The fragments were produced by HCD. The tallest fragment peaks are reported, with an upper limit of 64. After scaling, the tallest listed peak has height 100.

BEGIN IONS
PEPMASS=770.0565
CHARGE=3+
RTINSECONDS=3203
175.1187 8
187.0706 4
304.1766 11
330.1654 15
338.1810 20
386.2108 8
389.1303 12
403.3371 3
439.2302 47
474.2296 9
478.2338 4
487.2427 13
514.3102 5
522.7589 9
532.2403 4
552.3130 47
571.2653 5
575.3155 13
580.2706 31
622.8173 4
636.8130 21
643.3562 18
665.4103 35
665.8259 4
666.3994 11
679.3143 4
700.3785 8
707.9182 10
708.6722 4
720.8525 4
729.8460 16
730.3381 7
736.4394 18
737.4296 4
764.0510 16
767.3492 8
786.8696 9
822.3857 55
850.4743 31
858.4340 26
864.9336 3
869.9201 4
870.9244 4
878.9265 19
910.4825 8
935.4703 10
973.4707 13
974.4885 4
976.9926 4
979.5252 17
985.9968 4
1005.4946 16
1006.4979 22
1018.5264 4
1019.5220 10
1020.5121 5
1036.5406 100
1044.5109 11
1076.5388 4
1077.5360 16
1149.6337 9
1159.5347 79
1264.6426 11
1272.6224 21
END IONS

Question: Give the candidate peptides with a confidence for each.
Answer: RFPLEGASDADIGENALLTYR (99%)

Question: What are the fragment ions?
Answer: y1 175.1187 | y2 338.1810 | y3 439.2302 | y4 552.3130 | y6 736.4394 | y7 850.4743 | y8 979.5252 | y9 1036.5406 | y10 1149.6337 | y10++ 575.3155 | y11 1264.6426 | y20++ 1076.5388 | b2 304.1766 | b4 514.3102 | b5 643.3562 | b6 700.3785 | b7++ 386.2108 | b9 973.4707 | b9++ 487.2427 | b10 1044.5109 | b10++ 522.7589 | b11 1159.5347 | b11++ 580.2706 | b12 1272.6224 | b12++ 636.8130 | b14++ 729.8460 | b15++ 786.8696 | b16++ 822.3857 | b17++ 878.9265 | b18++ 935.4703 | b19++ 985.9968 | y9-H2O 1018.5264 | y9-NH3 1019.5220 | b9-H2O++ 478.2338 | b11-H2O++ 571.2653 | b17-H2O++ 869.9201 | b19-H2O++ 976.9926 | p-H2O+++ 764.0510 | EG internal 187.0706 | SDAD internal 389.1303
Further peaks fit a co-eluting peptide: TDLMAFSPSLPDSR, charge 2, m/z 768.87; its peaks: b3 330.1654 | y4 474.2296 | b5 532.2403 | b6 679.3143 | y8 858.4340 | y9 1005.4946